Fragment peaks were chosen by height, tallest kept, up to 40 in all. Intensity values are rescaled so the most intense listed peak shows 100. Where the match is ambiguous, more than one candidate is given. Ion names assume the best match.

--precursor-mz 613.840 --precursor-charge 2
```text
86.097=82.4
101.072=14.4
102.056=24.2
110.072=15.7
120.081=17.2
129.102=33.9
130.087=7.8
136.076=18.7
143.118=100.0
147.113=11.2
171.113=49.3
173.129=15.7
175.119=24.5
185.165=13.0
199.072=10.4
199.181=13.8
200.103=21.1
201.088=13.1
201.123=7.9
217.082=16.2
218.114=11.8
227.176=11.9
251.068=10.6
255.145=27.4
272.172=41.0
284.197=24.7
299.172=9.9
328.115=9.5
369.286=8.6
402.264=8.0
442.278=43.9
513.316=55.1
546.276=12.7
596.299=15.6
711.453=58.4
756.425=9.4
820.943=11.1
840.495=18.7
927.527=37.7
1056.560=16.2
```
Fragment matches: a(2) at 143.12; imm. L/I at 86.10; y(7) at 711.45; y(5) at 513.32; b(2) at 171.11; y(4) at 442.28; y(2) at 272.17; y(9) at 927.53; y(2)-NH3 at 255.15; y(1) at 175.12; imm. E at 102.06; y(8) at 840.50; internal-ES at 217.08; internal-ES-H2O at 199.07
Possible sequences:
1. GIESEVVAGIPR, 99%
Modified residues: none; Theoretical neutral mass: 1225.6667 Da; Protein's organism: Homo sapiens; Order not shown by the fragments: G1-I2, G9-I10

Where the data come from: Species of origin: Homo sapiens. Fragmentation method: HCD.